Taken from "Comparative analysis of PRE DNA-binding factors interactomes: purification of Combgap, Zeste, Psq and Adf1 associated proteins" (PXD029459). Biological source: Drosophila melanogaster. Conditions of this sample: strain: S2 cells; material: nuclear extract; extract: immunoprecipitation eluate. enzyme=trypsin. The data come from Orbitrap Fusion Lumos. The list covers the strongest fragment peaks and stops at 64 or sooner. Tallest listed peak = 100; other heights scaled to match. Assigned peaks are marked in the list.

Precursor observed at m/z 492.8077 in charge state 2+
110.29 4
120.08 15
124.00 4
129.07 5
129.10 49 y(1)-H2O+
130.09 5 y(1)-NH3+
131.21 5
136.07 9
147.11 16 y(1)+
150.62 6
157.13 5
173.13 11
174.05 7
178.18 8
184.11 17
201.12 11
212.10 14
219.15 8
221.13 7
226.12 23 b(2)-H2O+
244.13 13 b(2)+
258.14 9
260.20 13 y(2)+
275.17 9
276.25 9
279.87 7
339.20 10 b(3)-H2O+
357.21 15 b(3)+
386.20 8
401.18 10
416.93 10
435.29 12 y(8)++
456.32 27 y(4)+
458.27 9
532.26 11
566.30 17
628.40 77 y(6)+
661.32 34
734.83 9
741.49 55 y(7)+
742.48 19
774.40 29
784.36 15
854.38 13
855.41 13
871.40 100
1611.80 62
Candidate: DKLTAPVLK
Assignment confidence: 99%
Alternatives: n/a
Formula: C45H81N11O13
Calculated monoisotopic mass: 983.6015 Da
Mass error: -0.7 ppm
Share of listed intensity explained: 38%
Bond coverage: 6 of 8
From protein: Regulator of gene activity (Rga, Q94547)
Protein positions: 478-486
Neutral mass: 983.601 Da
Order not shown by the fragments: T4-A5, P6-V7